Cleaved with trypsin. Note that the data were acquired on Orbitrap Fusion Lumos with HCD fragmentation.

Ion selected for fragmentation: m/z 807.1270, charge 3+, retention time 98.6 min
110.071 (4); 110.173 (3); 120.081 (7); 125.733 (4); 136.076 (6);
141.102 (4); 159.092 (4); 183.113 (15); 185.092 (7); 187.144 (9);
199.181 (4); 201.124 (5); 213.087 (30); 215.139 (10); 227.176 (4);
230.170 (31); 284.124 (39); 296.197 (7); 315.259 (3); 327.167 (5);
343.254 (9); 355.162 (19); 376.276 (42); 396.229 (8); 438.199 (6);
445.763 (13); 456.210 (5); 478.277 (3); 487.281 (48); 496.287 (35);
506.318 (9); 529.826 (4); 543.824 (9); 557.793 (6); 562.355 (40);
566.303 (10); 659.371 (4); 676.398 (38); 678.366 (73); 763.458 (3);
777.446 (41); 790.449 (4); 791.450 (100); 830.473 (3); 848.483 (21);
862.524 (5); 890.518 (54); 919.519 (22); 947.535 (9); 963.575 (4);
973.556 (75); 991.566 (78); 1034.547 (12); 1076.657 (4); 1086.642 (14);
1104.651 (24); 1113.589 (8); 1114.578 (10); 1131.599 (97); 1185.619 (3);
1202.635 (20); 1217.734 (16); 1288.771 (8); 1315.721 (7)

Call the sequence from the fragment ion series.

The neutral mass is 2418.359 Da for the 3+ precursor at m/z 807.1270.

y ladder, starting at 19.018 for water plus a proton, read from the C-terminus:
y1 376.276: +357.258 = K(+229.16)
y2 562.355: +186.079 = W
y3 676.398: +114.043 = N
y4 777.446: +101.048 = T
y5 848.483: +71.037 = A
y6 919.519: +71.036 = A
y7 1034.547: +115.028 = D
y8 1131.599: +97.052 = P
y9 1202.635: +71.036 = A
y10 1315.721: +113.086 = L/I
Delta (MH+ - last y): 1103.65 = a stretch of undetermined residues

b ions: N-terminus first, starting mass one proton (1.007):
b1 343.254: +342.247 = L/I with the terminal +229.16
b2 506.318: +163.064 = Y
b4 678.366: +172.048 = a gap consistent with D + G
b5 791.450: +113.084 = L/I
b6 890.518: +99.068 = V
b7 991.566: +101.048 = T
b8 1104.651: +113.085 = L/I
b9 1217.734: +113.083 = L/I
b10 1288.771: +71.037 = A

These steps get as far as (tmt)-LY[172.048 Da]LVTLLAPDAATNWK(tmt), leaving the gaps open. L is written for L/I.

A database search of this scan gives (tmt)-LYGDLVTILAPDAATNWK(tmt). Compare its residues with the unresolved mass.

The gap of 172.048 is GD, calculated 172.048.
Calculated mass 2418.356 Da; observed 2418.359 Da.

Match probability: 99%
Fragment assignments: 136.076 (imm. Y), 159.092 (imm. W), 183.113 (int(VT-H2O)), 185.092 (int(PD-CO)), 187.144 (int(TI-CO)), 199.181 (int(IL-CO)), 201.124 (int(VT)), 213.087 (int(PD)), 215.139 (int(TI)), 227.176 (int(IL)), 230.170 (intact tag), 284.124 (int(APD)), 315.259 (a1), 343.254 (b1), 355.162 (int(APDA)), 376.276 (y1), 456.210 (int(PDAAT)), 506.318 (b2), 557.793 (y8-NH3++), 562.355 (y2), 566.303 (y8++), 659.371 (y3-NH3), 676.398 (y3), 678.366 (b4), 763.458 (a5), 777.446 (y4), 791.450 (b5), 830.473 (y5-H2O), 848.483 (y5), 862.524 (a6), 890.518 (b6), 919.519 (y6), 963.575 (a7), 973.556 (b7-H2O), 991.566 (b7), 1034.547 (y7), 1076.657 (a8), 1086.642 (b8-H2O), 1104.651 (b8), 1113.589 (y8-H2O), 1114.578 (y8-NH3), 1131.599 (y8), 1185.619 (y9-NH3), 1202.635 (y9), 1217.734 (b9), 1288.771 (b10), 1315.721 (y10)